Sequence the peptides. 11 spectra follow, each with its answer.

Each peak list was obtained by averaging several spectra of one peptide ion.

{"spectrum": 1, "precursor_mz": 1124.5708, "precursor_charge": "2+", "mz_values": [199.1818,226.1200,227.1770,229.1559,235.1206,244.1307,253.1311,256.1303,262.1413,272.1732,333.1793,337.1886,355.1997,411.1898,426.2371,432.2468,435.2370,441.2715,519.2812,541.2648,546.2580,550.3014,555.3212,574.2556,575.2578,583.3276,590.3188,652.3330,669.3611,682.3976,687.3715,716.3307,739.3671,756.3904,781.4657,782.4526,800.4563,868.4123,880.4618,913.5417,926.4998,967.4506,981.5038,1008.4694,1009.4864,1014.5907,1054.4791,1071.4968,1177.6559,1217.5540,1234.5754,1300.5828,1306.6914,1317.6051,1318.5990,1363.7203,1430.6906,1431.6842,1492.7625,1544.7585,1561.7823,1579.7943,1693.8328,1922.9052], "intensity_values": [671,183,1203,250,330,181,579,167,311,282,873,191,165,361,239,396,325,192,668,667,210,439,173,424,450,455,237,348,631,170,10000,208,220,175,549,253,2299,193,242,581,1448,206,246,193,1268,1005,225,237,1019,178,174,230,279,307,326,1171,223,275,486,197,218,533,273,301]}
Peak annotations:
199.1818 → a_2
227.1770 → b_2
244.1307 → y_2-H2O
256.1303 → int. PAS
262.1413 → y_2
333.1793 → y_3
355.1997 → int. PASV
426.2371 → int. PASVA
432.2468 → y_4
441.2715 → b_4
519.2812 → y_5
541.2648 → int. PASVAD
555.3212 → b_5
590.3188 → y_6
652.3330 → b_6-NH3
669.3611 → b_6
687.3715 → y_7
739.3671 → b_7-NH3
756.3904 → b_7
782.4526 → y_8-H2O
800.4563 → y_8
868.4123 → b_8-NH3
913.5417 → y_9
1014.5907 → y_10
1054.4791 → b_10-NH3
1071.4968 → b_10
1177.6559 → y_11
1234.5754 → b_11
1306.6914 → y_12
1317.6051 → b_12-H2O
1318.5990 → b_12-NH3
1363.7203 → y_13
1430.6906 → b_13-H2O
1431.6842 → b_13-NH3
1492.7625 → y_14
1544.7585 → b_14-NH3
1561.7823 → b_14
1579.7943 → y_15
1693.8328 → y_16
1922.9052 → y_18
Proposed sequence: LLVDNNSEGEYTIIPASVADK
Probability: 0.99
Alternative assignments: none

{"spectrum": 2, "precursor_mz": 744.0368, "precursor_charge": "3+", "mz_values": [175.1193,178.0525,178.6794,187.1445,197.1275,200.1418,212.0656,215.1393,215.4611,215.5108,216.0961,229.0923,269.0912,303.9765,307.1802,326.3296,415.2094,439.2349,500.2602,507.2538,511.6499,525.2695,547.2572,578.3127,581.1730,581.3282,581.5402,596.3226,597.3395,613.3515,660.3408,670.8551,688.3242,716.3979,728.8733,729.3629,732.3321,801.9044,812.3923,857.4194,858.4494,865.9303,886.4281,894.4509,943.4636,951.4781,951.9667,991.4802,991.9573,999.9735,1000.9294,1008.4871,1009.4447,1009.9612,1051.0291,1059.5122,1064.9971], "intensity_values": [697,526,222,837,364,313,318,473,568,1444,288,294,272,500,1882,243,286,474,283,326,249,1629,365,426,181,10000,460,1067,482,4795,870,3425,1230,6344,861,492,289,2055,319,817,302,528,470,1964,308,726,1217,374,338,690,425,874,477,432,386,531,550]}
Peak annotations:
175.1193 → y_1
187.1445 → a_2
197.1275 → b_2-H2O
215.1393 → b_2
307.1802 → y_5++
415.2094 → y_7++
439.2349 → int. PQGR
578.3127 → y_10++
596.3226 → y_5-NH3
613.3515 → y_5
670.8551 → y_12++
801.9044 → y_14++
812.3923 → y_7-NH3
857.4194 → y_15-NH3++
865.9303 → y_15++
894.4509 → y_16++
951.4781 → y_17++
951.9667 → y_17++ isotope
999.9735 → y_18-NH3++
1008.4871 → y_18++
Proposed sequence: LTNNGQFDGQVQVTDPQGRR
Probability: 0.99
Alternative assignments: none

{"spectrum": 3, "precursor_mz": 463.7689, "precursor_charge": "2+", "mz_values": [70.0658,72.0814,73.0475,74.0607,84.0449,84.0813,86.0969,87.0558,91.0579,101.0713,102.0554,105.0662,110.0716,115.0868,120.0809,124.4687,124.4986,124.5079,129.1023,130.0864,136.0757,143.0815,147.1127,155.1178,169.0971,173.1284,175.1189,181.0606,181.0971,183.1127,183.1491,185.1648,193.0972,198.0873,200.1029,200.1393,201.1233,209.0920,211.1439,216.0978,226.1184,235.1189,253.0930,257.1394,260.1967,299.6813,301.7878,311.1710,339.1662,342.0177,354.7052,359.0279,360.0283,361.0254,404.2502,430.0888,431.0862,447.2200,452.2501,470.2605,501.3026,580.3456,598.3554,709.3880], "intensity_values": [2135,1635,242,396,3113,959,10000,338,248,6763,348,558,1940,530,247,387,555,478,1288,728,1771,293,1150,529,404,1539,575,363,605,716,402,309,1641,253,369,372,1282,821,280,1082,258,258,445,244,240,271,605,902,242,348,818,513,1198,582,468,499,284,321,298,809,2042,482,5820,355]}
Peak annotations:
70.0658 → imm P
84.0449 → imm Q-NH3
84.0813 → imm K-NH3
86.0969 → imm L/I
101.0713 → imm Q
129.1023 → y_1-H2O
130.0864 → y_1-NH3
147.1127 → y_1
173.1284 → a_2
183.1127 → b_2-H2O
198.0873 → int. SQ-H2O
201.1233 → b_2
216.0978 → int. SQ
226.1184 → int. QP
260.1967 → y_2
299.6813 → y_6++
311.1710 → b_3-H2O
339.1662 → int. PPGS
354.7052 → y_7-H2O++
404.2502 → y_4
452.2501 → int. PPGSL
501.3026 → y_5
580.3456 → y_6-H2O
598.3554 → y_6
709.3880 → y_7-NH3
Proposed sequence: LSQPPGSLK
Probability: 0.99
Alternative assignments: none

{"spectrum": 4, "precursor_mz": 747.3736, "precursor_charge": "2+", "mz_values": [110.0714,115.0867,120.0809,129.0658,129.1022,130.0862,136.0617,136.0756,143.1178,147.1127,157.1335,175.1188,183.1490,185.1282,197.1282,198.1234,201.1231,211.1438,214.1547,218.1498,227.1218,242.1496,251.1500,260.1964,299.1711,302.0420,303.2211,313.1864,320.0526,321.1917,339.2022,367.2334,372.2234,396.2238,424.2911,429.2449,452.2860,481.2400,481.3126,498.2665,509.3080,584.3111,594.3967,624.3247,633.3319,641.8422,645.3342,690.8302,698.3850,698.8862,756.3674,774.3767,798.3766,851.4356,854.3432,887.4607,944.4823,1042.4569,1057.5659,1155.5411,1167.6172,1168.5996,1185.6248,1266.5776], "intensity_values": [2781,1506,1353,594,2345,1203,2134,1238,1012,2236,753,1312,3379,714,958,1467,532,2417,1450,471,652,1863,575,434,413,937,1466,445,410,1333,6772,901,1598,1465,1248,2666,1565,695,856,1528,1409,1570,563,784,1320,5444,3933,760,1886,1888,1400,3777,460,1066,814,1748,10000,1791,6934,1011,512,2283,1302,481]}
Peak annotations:
120.0809 → imm F
129.0658 → int. GA
129.1022 → y_1-H2O
130.0862 → y_1-NH3
147.1127 → y_1
183.1490 → a_2
201.1231 → y_2-NH3
211.1438 → b_2
214.1547 → int. QL-CO
218.1498 → y_2
242.1496 → int. QL
299.1711 → int. QLG
321.1917 → b_3-H2O
339.2022 → b_3
372.2234 → y_4
396.2238 → int. PQLG
424.2911 → a_4
429.2449 → y_5
452.2860 → b_4
481.3126 → a_5
498.2665 → y_6-H3PO4
509.3080 → b_5
641.8422 → y_13-H3PO4++
645.3342 → y_7-H3PO4
690.8302 → y_13++
698.3850 → p-H3PO4++
698.8862 → p-H3PO4++ isotope
774.3767 → y_8-H3PO4
854.3432 → y_8-H2O
887.4607 → y_9-H3PO4
944.4823 → y_10-H3PO4
1042.4569 → y_10
1057.5659 → y_11-H3PO4
1155.5411 → y_11
1185.6248 → y_12-H3PO4
1266.5776 → y_12-NH3
Proposed sequence: LPQLGIEFS[+79.9663]GPGAK
Probability: 0.99
Alternative assignments: none

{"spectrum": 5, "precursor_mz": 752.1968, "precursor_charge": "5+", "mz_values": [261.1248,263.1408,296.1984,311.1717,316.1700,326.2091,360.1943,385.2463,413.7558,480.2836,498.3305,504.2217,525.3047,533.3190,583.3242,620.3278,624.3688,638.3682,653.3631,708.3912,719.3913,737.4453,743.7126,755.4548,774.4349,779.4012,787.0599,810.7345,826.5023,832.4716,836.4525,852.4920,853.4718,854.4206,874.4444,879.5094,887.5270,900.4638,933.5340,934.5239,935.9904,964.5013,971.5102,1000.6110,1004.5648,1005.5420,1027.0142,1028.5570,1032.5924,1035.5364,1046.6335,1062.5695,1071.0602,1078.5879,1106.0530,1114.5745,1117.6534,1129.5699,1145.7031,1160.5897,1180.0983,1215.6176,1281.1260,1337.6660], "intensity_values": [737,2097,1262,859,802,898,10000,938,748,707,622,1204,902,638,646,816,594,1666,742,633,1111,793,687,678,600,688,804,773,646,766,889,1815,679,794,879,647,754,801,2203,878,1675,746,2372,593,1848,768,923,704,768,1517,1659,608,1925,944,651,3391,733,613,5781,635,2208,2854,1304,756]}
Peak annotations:
296.1984 → b_3-H2O
316.1700 → int. LMA
385.2463 → b_4
480.2836 → y_4
498.3305 → b_5
708.3912 → y_6
737.4453 → b_8-H2O
755.4548 → b_8
779.4012 → y_13++
787.0599 → y_21+++
810.7345 → y_22+++
826.5023 → b_9
854.4206 → y_23+++
879.5094 → b_10-H2O
900.4638 → y_15++
935.9904 → y_16++
971.5102 → y_17++
1027.0142 → y_18-NH3++
1035.5364 → y_18++
1071.0602 → y_19++
1106.0530 → y_20-NH3++
1114.5745 → y_20++
1180.0983 → y_21++
1215.6176 → y_22++
1281.1260 → y_23++
1337.6660 → y_24++
Proposed sequence: LTVAISAVAASVLMAMSAQAAEIYNKDSNKLDLYGK
Probability: 0.90
Alternative assignments: none

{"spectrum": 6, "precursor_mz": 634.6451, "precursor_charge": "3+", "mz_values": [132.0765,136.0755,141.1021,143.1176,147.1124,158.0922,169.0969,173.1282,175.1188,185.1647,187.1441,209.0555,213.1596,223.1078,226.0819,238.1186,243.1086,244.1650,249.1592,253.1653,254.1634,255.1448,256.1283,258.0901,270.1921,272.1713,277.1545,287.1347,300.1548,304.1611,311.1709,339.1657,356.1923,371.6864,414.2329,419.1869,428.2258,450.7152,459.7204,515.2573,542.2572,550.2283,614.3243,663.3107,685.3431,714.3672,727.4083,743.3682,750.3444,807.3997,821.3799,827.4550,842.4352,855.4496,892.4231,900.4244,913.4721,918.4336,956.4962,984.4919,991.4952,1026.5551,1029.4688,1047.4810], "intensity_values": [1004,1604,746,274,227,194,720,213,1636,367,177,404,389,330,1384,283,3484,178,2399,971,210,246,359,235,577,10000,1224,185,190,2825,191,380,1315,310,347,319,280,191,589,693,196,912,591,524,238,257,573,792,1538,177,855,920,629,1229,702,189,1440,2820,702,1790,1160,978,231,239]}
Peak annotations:
158.0922 → y_1-NH3
175.1188 → y_1
238.1186 → int. PAS-H2O
253.1653 → b_2-NH3
256.1283 → int. PAS
270.1921 → b_2
287.1347 → y_2-NH3
300.1548 → int. GIE
304.1611 → y_2
371.6864 → b_7++
419.1869 → y_3
428.2258 → b_8++
450.7152 → y_8-H2O++
459.7204 → y_8++
550.2283 → y_4
663.3107 → y_5
685.3431 → b_6
750.3444 → y_6
821.3799 → y_7
827.4550 → a_8
855.4496 → b_8
900.4244 → y_8-H2O
918.4336 → y_8
956.4962 → a_9
984.4919 → b_9
1029.4688 → y_9-H2O
1047.4810 → y_9
Proposed sequence: LRPC[+57.0215]TGGIEPASIMDER
Probability: 0.99
Alternative assignments: none

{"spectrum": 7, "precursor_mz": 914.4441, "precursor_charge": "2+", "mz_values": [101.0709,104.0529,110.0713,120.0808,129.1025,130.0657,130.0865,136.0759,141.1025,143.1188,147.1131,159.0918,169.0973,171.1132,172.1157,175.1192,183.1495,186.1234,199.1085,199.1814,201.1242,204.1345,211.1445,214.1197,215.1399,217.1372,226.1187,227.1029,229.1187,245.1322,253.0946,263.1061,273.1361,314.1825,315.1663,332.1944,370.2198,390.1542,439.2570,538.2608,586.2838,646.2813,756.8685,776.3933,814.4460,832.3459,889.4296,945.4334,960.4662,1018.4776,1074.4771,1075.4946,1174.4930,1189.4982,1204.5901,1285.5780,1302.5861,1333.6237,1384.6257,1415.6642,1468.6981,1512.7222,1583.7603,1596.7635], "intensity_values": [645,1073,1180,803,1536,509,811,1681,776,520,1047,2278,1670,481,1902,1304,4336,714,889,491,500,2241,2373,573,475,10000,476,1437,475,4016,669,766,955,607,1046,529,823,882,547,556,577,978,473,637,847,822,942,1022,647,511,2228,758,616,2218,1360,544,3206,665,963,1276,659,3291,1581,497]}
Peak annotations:
101.0709 → imm Q
104.0529 → imm M
129.1025 → y_1-H2O
130.0865 → y_1-NH3
136.0759 → imm Y
141.1025 → int. AP-CO
147.1131 → y_1
169.0973 → int. AP
183.1495 → int. PI-CO
186.1234 → y_2-H2O
201.1242 → int. LD-CO
204.1345 → y_2
211.1445 → int. PI
217.1372 → a_2
229.1187 → int. LD
245.1322 → b_2
314.1825 → y_3-H2O
315.1663 → y_3-NH3
332.1944 → y_3
439.2570 → int. PILD
756.8685 → y_13++
832.3459 → y_7
945.4334 → y_8
1074.4771 → y_9
1075.4946 → y_9 isotope
1189.4982 → y_10
1204.5901 → b_11
1302.5861 → y_11
1333.6237 → b_12
1415.6642 → y_12
1512.7222 → y_13
1583.7603 → y_14
Proposed sequence: MIAPILDEIADEYQGK with a sodium ion in place of a proton (+21.982 Da); the site is not settled
Probability: 0.99
Alternative assignments: none

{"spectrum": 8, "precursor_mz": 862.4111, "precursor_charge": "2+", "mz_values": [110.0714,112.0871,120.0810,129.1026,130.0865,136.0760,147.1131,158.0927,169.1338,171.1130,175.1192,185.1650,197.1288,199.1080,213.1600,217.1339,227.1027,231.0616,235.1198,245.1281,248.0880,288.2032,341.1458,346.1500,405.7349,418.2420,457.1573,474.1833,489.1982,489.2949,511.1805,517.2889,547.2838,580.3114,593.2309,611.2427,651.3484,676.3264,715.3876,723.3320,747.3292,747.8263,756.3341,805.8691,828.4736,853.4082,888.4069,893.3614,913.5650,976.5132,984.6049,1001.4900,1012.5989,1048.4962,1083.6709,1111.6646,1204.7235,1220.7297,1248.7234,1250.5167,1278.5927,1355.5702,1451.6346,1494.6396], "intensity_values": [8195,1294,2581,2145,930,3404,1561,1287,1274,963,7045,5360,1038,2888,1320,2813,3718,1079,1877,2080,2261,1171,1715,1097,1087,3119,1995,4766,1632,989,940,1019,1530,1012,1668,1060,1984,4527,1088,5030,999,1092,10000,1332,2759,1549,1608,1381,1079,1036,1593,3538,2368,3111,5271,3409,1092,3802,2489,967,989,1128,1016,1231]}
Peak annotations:
112.0871 → imm R-NH3
120.0810 → imm F
158.0927 → y_1-NH3
169.1338 → int. VP-CO
175.1192 → y_1
185.1650 → a_2
197.1288 → int. VP
213.1600 → b_2
217.1339 → int. PF-CO
245.1281 → int. PF
418.2420 → y_4
511.1805 → int. PFE[+21.9819]D
547.2838 → y_5
676.3264 → y_6
723.3320 → b_6
747.3292 → y_13-H2O++
747.8263 → y_13-NH3++
756.3341 → y_13++
805.8691 → y_14++
853.4082 → p-H2O++
888.4069 → y_8
1001.4900 → y_9
1048.4962 → b_9
1250.5167 → y_11-NH3
1494.6396 → y_13-NH3
Proposed sequence: LVPFEDLPDEEVGSR plus a sodium ion in place of a proton (+21.982 Da), site not determined
Probability: 0.99
Alternative assignments: none

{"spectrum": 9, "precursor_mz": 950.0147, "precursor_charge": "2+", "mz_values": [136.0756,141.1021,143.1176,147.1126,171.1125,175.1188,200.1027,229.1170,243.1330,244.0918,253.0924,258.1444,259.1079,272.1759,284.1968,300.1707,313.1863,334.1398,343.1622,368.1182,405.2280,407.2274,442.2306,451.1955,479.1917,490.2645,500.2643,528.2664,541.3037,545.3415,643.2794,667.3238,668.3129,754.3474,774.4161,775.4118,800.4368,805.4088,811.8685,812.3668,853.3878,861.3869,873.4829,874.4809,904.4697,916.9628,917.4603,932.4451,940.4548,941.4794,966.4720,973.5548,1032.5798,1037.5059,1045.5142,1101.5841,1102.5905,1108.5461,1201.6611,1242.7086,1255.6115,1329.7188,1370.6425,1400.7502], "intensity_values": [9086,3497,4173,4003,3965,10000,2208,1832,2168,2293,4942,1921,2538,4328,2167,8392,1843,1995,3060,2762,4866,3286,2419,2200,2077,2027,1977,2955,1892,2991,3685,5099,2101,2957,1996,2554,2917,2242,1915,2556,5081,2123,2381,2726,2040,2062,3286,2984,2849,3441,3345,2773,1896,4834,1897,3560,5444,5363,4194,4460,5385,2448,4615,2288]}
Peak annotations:
147.1126 → y_1
258.1444 → y_2-NH3
272.1759 → a_2
300.1707 → b_2
490.2645 → y_4
800.4368 → y_14++
805.4088 → y_7
904.4697 → y_8
1032.5798 → y_9
1242.7086 → y_11
Proposed sequence: LWLDEPLKVDSLSQQK
Probability: 0.99
Alternative assignments: none

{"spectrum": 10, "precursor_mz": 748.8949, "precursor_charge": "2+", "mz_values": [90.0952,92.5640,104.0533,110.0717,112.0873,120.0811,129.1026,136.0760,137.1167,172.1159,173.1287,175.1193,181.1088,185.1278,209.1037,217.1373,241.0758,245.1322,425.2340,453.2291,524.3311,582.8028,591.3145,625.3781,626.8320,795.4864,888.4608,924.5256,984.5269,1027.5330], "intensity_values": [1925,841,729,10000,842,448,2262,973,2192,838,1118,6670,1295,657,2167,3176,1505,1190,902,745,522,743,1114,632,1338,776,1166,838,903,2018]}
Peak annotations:
104.0533 → imm M
110.0717 → imm H
112.0873 → imm R-NH3
175.1193 → y_1
181.1088 → int. AH-CO
185.1278 → int. LA
209.1037 → int. AH
217.1373 → a_2
241.0758 → int. HC
245.1322 → b_2
425.2340 → a_4
453.2291 → b_4
524.3311 → y_4-NH3
582.8028 → y_10-NH3++
591.3145 → y_10++
625.3781 → y_5-NH3
626.8320 → y_11++
795.4864 → y_7-NH3
924.5256 → y_8-NH3
1027.5330 → y_9-NH3
Proposed sequence: MLAHCEAVTPIRR
Probability: 0.90
Alternative assignments: none

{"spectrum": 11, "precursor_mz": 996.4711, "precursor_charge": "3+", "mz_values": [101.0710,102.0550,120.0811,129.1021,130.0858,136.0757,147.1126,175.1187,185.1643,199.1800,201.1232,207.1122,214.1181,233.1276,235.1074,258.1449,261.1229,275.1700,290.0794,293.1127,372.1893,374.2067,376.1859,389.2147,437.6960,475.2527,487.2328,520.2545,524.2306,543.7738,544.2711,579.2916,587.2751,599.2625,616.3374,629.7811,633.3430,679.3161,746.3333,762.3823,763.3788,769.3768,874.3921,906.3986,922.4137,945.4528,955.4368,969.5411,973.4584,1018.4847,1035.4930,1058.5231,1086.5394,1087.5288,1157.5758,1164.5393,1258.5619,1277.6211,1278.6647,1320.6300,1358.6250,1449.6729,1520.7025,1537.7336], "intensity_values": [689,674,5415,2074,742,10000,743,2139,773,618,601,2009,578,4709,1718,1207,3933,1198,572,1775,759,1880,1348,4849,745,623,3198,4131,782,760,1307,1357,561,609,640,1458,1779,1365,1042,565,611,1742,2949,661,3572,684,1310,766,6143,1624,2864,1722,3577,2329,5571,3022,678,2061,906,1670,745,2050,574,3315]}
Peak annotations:
101.0710 → imm Q
102.0550 → imm E
120.0811 → imm F
129.1021 → y_1-H2O
130.0858 → y_1-NH3
136.0757 → imm Y
147.1126 → y_1
201.1232 → b_2
207.1122 → int. AY-CO
233.1276 → int. PY-CO
235.1074 → int. AY
258.1449 → y_2-NH3
261.1229 → int. PY
275.1700 → y_2
290.0794 → int. C[+57.0215]E
293.1127 → int. YE
372.1893 → y_3-NH3
374.2067 → int. PYL
376.1859 → int. FQ[+0.9840]V
389.2147 → y_3
487.2328 → int. IMNQ
520.2545 → y_4
544.2711 → b_9++
599.2625 → b_5
616.3374 → int. PYLEL
633.3430 → y_5
746.3333 → b_6
762.3823 → y_6
769.3768 → y_12++
922.4137 → y_7
1018.4847 → y_8-NH3
1035.4930 → y_8
1087.5288 → b_9
1164.5393 → y_9
1277.6211 → y_10
1520.7025 → y_12-NH3
1537.7336 → y_12
Proposed sequence: LSHTC[+57.0215]FQ[+0.9840]VLAYEPYLELC[+57.0215]EIMNQK
Probability: 0.90
Alternative assignments: LSHTC[+57.0215]FQVLAYEPYLELC[+57.0215]EIMN[+0.9840]QK (confidence 0.05)
Same sequence; the site is what is uncertain.

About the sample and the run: organism=Escherichia coli. The peptide ions were fragmented by HCD.